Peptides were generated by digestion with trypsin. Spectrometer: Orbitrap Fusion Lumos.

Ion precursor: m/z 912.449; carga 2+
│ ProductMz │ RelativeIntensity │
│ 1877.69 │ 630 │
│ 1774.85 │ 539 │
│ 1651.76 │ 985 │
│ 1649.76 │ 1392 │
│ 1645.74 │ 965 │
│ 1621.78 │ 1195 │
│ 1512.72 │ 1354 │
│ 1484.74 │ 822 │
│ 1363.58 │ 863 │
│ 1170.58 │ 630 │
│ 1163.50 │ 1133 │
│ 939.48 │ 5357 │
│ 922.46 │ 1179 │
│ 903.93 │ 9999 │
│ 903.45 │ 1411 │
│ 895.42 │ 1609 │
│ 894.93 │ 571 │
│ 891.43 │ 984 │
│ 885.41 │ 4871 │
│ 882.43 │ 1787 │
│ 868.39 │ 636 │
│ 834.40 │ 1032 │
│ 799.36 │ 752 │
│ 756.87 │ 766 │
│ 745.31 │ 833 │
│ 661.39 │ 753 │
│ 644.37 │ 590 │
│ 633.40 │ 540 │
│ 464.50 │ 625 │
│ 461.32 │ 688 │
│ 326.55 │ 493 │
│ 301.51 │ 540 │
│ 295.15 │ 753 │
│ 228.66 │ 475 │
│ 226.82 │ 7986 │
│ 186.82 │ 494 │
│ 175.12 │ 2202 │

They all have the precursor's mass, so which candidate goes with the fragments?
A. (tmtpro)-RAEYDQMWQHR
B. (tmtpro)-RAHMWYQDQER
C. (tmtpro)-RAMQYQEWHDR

A, which is (tmtpro)-RAEYDQMWQHR. Per candidate, the matched b and y ions number 10 for A, 4 for B and 4 for C.

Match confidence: 0.99
Marked peaks: p-NH3^2 at 903.93, b5 at 939.48, y6 at 885.41, y1 at 175.12, p-H2O^2 at 903.45, b10 at 1649.76, b9 at 1512.72, a10 at 1621.78, b5-NH3 at 922.46, y8 at 1163.50, y10 at 1363.58, b9^2 at 756.87, b3 at 661.39, y2-NH3 at 295.15, b1 at 461.32, y6-NH3 at 868.39, b3-NH3 at 644.37, a3 at 633.40